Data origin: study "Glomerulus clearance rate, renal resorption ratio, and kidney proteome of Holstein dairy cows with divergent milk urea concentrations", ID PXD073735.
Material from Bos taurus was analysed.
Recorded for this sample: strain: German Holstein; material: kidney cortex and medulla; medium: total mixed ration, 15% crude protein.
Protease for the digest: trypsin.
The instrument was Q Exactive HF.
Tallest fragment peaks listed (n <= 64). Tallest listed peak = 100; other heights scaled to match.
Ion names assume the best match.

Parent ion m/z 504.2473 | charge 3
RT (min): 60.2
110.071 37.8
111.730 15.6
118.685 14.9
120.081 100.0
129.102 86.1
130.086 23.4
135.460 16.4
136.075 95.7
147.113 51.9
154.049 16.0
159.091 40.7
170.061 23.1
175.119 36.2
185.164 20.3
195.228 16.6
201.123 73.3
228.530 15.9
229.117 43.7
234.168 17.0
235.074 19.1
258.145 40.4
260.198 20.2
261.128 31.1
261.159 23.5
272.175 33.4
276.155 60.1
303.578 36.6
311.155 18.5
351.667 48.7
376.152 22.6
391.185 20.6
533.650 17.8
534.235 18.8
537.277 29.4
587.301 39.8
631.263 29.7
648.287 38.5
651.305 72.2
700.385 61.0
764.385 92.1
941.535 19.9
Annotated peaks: 129.102 = y1-H2O | 130.086 = y1-NH3 | 147.113 = y1 | 159.091 = imm(W) | 258.145 = y2-H2O | 272.175 = a2 | 276.155 = y2 | 376.152 = int(M[+15.9949]LD) | 391.185 = y3 | 534.235 = b4 | 587.301 = y5-CH4SO | 631.263 = b5-NH3 | 648.287 = b5 | 651.305 = y5 | 700.385 = y6-CH4SO | 764.385 = y6
Call: WLSM[+15.9949]NVLM[+15.9949]LDEK (confident)
Modified residues: oxidation on M4 and oxidation on M8
Calculated mass: 1509.7207 Da
Explained intensity: 48%
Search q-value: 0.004
Neutral mass: 1509.720 Da
Order not shown by the fragments: W1-M4, M8-L9